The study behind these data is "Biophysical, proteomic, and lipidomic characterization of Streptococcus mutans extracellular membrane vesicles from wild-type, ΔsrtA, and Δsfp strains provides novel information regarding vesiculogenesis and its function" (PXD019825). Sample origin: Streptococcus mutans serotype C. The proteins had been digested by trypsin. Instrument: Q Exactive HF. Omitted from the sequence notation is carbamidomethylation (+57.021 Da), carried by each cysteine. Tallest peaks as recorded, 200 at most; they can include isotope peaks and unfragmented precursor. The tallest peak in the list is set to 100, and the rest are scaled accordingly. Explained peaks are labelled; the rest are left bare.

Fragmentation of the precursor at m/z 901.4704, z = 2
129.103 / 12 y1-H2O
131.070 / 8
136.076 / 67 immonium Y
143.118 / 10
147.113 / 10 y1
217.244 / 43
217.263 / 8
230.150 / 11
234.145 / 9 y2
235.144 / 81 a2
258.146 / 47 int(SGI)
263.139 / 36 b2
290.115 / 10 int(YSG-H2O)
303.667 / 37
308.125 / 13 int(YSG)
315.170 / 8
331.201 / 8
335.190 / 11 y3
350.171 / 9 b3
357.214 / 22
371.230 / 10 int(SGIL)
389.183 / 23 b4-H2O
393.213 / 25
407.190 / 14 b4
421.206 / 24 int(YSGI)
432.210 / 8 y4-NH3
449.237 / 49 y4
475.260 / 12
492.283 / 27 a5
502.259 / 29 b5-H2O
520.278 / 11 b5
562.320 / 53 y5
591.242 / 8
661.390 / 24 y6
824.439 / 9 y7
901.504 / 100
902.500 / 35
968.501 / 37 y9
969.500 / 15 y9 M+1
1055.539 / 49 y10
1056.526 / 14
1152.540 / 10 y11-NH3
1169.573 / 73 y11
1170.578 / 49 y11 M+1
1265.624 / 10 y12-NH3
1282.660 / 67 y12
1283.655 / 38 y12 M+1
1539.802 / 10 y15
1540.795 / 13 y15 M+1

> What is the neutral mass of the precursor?
Neutral mass = 2 × (m/z − 1.00728) = 1800.926 Da.

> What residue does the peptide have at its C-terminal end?
Lysine [K].

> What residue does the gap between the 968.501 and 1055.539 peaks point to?
A difference of 87.038 is observed; it matches serine (S), residue mass 87.032.

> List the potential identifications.
VYSGILNSGSYVLNTSK, probability 99%

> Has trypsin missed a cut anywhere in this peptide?
Zero.

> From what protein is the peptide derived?
Elongation factor G (fusA, Q8DVV4), residues 329 to 345.